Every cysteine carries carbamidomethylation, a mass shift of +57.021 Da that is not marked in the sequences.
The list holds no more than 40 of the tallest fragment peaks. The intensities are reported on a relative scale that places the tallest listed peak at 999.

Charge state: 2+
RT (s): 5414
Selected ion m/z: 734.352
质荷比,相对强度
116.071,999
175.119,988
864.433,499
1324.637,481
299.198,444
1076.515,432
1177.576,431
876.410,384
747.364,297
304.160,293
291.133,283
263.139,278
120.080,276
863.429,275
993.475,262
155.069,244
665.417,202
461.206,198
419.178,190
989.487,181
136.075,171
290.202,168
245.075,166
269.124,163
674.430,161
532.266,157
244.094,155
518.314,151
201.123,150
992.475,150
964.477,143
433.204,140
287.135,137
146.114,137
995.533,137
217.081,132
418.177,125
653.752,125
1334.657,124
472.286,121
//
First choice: (+28.03)-DFTSLENTVEER - high
Elemental formula: C62H98N16O25 | Monoisotopic mass: 1466.6889 Da | Bonds covered: 10 of 11 | Species: Mus musculus
Explained peaks: 116.071 is a1, 120.080 is Imm-F, 175.119 is y1, 201.123 is SL internal, 244.094 is EN internal, 263.139 is a2, 287.135 is y2-NH3, 291.133 is b2, 304.160 is y2, 433.204 is y3, 461.206 is b4-H2O, 532.266 is y4, 747.364 is y6, 876.410 is y7, 989.487 is y8, 1076.515 is y9, 1177.576 is y10, 1324.637 is y11

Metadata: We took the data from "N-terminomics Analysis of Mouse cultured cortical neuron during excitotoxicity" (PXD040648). The sample was taken from Mus musculus. Sample details: strain: C57BL/6; material: primary cortical neurons (embryonic, 7 days in vitro); medium: neurobasal medium with B27; extract: N-terminal peptide enrichment (TAILS); fraction: fraction 1. Protease used: trypsin. Tandem mass spectra were obtained on LTQ Orbitrap by means of HCD fragmentation.